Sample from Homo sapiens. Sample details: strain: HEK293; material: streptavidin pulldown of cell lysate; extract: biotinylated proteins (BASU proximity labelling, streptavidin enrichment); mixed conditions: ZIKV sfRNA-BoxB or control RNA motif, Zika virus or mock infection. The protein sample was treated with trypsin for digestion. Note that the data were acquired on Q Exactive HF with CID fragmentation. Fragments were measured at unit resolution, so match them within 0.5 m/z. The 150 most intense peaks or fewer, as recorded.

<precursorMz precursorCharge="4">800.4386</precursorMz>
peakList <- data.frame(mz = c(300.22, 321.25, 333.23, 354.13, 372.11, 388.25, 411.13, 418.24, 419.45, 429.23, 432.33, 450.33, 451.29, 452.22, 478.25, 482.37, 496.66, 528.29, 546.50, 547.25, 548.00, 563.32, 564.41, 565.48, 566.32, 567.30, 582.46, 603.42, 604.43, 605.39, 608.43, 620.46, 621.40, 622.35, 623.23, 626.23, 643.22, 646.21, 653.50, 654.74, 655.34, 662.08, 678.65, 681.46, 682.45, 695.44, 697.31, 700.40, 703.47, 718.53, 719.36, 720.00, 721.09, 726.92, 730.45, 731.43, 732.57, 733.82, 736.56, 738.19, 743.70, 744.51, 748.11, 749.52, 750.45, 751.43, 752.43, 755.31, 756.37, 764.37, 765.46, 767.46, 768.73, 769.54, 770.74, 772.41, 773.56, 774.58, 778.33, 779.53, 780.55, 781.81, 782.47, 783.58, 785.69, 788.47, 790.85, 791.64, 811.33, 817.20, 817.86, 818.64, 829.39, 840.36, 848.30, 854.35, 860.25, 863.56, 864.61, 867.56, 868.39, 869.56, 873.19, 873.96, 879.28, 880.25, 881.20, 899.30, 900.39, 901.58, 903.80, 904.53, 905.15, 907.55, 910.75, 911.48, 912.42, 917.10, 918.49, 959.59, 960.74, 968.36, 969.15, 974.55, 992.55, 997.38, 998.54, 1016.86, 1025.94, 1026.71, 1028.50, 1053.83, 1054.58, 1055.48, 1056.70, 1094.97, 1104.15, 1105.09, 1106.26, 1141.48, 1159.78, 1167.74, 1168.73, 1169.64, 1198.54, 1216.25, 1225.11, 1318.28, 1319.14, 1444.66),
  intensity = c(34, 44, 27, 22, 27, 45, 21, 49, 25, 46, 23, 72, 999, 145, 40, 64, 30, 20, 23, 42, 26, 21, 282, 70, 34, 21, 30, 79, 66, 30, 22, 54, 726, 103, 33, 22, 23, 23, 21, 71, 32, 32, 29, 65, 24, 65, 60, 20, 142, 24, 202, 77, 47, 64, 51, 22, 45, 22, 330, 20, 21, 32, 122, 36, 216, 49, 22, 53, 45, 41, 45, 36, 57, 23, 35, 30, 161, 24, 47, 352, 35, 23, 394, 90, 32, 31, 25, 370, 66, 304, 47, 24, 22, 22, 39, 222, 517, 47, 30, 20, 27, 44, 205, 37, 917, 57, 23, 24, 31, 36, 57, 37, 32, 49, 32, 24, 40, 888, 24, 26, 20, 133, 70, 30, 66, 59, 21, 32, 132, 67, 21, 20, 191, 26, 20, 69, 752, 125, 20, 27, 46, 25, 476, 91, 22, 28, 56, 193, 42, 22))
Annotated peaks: 451.29 y1, 564.41 y2, 621.40 y3, 750.45 y4, 863.56 y5, 992.55 y6, 418.24 b1, 719.36 b7²⁺, 748.11 b8²⁺, 791.64 b9²⁺, 968.36 b12²⁺, 1025.94 b13²⁺, 1054.58 b14²⁺, 1104.15 b15²⁺, 1168.73 b16²⁺, 1318.28 b19²⁺, 452.22 y1+i, 565.48 y2+i, 622.35 y3+i, 751.43 y4+i, 864.61 y5+i
Sequence: [TMTpro]-IK[TMTpro]NENTEGSPQEDGVELEGLK[TMTpro]
Estimated probability: 99%
Could also be: none
Formula: C119[13C]21H231N29[15N]6O48 | Monoisotopic mass: 3197.7237 Da | Precursor mass error: +0.5 ppm | Backbone bonds with an ion: 13 of 20 | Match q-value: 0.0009 | Protein: DNA topoisomerase 2-alpha (TOP2A, P11388) | Protein positions: 1239-1259 | Species: Homo sapiens | Measured neutral mass: 3197.725 Da | Order taken from the database: K2-E7, P10-E12